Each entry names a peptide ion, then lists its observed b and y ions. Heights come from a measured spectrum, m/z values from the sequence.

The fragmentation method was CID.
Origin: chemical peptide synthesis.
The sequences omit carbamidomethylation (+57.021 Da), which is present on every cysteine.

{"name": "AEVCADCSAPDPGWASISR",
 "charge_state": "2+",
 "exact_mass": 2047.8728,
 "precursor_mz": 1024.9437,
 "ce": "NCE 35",
 "peak_list": {"300.155": [0.001, "b3"], "375.235": [0.015, "y3"], "460.186": [0.009, "b4"], "462.267": [0.101, "y4"], "494.746": [0.001, "y9^2+"], "531.223": [0.022, "b5"], "533.304": [0.133, "y5"], "543.272": [0.002, "y10^2+"], "622.307": [0.001, "y12^2+"], "646.250": [0.056, "b6"], "702.322": [0.004, "y13^2+"], "719.383": [0.037, "y6"], "776.405": [0.011, "y7"], "795.354": [0.003, "y15^2+"], "806.281": [0.054, "b7"], "873.458": [0.799, "y8"], "875.370": [0.178, "y16^2+"], "893.313": [0.083, "b8"], "924.904": [0.078, "y17^2+"], "964.350": [0.463, "b9"], "988.485": [0.043, "y9"], "989.425": [0.016, "y18^2+"], "1061.403": [0.011, "b10"], "1085.537": [1.000, "y10"], "1156.575": [0.152, "y11"], "1176.430": [0.310, "b11"], "1243.607": [0.090, "y12"], "1273.482": [0.004, "b12"], "1330.504": [0.017, "b13"], "1403.637": [0.064, "y13"], "1516.583": [0.098, "b14"], "1518.664": [0.080, "y14"], "1587.620": [0.062, "b15"], "1589.701": [0.041, "y15"], "1674.652": [0.013, "b16"], "1749.732": [0.007, "y16"], "1787.736": [0.040, "b17"], "1848.800": [0.001, "y17"], "1874.768": [0.015, "b18"]}}

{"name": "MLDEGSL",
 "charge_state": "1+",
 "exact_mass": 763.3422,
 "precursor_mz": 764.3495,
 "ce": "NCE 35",
 "peak_list": {"219.134": [0.002, "y2"], "245.132": [0.063, "b2"], "276.155": [0.018, "y3"], "360.159": [0.111, "b3"], "405.198": [0.078, "y4"], "489.201": [0.261, "b4"], "520.225": [0.250, "y5"], "546.223": [0.224, "b5"], "633.255": [1.000, "b6"], "633.309": [1.000, "y6"]}}

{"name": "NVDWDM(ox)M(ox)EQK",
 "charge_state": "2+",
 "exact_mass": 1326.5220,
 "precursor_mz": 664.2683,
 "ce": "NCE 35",
 "peak_list": {"214.119": [0.136, "b2"], "275.171": [0.022, "y2"], "329.146": [0.088, "b3"], "404.214": [0.032, "y3"], "407.159": [0.003, "y6^2+"], "500.199": [0.048, "y7^2+"], "515.225": [0.110, "b4"], "551.249": [0.063, "y4"], "557.713": [0.226, "y8^2+"], "607.247": [0.088, "y9^2+"], "630.252": [0.068, "b5"], "698.285": [0.122, "y5"], "777.287": [0.024, "b6"], "813.312": [0.358, "y6"], "924.323": [0.025, "b7"], "999.391": [0.283, "y7"], "1053.365": [0.061, "b8"], "1114.418": [1.000, "y8"], "1181.424": [0.090, "b9"], "1213.486": [0.003, "y9"]}}

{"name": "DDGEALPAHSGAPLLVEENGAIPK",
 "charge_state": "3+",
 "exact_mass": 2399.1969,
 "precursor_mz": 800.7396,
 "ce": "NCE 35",
 "peak_list": {"231.061": [0.002, "b2"], "243.158": [0.004, "y5^2+"], "244.166": [0.390, "y2"], "288.083": [0.015, "b3"], "300.179": [0.003, "y6^2+"], "357.250": [0.156, "y3"], "417.125": [0.046, "b4"], "428.287": [0.032, "y4"], "429.222": [0.023, "y8^2+"], "453.701": [0.005, "b9^2+"], "478.756": [0.017, "y9^2+"], "485.308": [0.099, "y5"], "488.162": [0.050, "b5"], "497.217": [0.005, "b10^2+"], "561.247": [0.028, "b12^2+"], "599.351": [0.162, "y6"], "601.246": [0.106, "b6"], "609.773": [0.034, "b13^2+"], "640.366": [0.350, "y12^2+"], "666.315": [0.300, "b14^2+"], "675.885": [0.027, "y13^2+"], "698.299": [0.007, "b7"], "704.396": [0.014, "y14^2+"], "722.857": [0.887, "b15^2+"], "728.394": [0.257, "y7"], "747.912": [0.021, "y15^2+"], "769.336": [0.068, "b8"], "772.391": [0.670, "b16^2+"], "816.441": [0.016, "y16^2+"], "836.912": [0.293, "b17^2+"], "851.960": [0.021, "y17^2+"], "857.436": [0.476, "y8"], "900.486": [0.624, "y18^2+"], "901.434": [0.361, "b18^2+"], "906.395": [0.014, "b9"], "956.505": [0.615, "y9"], "958.455": [0.304, "b19^2+"], "986.966": [0.124, "b20^2+"], "992.547": [0.306, "y20^2+"], "993.427": [0.053, "b10"], "1022.485": [1.000, "b21^2+"], "1050.449": [0.017, "b11"], "1057.068": [0.073, "y21^2+"], "1069.589": [0.302, "y10"], "1085.579": [0.066, "y22^2+"], "1121.486": [0.227, "b12"], "1143.092": [0.002, "y23^2+"], "1182.673": [0.011, "y11"], "1279.726": [0.038, "y12"], "1331.623": [0.038, "b14"], "1407.784": [0.003, "y14"], "1444.707": [0.030, "b15"], "1543.775": [0.019, "b16"], "1672.818": [0.003, "b17"], "1801.860": [0.003, "b18"]}}

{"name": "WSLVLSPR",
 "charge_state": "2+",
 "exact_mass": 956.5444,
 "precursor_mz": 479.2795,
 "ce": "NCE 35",
 "peak_list": {"175.119": [0.117, "y1"], "272.172": [0.148, "y2"], "274.119": [0.238, "b2"], "286.182": [0.023, "y5^2+"], "342.724": [0.046, "y6^2+"], "359.204": [0.579, "y3"], "386.240": [0.009, "y7^2+"], "387.203": [0.180, "b3"], "472.288": [1.000, "y4"], "486.271": [0.190, "b4"], "571.356": [0.567, "y5"], "599.355": [0.215, "b5"], "684.440": [0.581, "y6"], "686.387": [0.062, "b6"], "771.472": [0.106, "y7"], "783.440": [0.090, "b7"]}}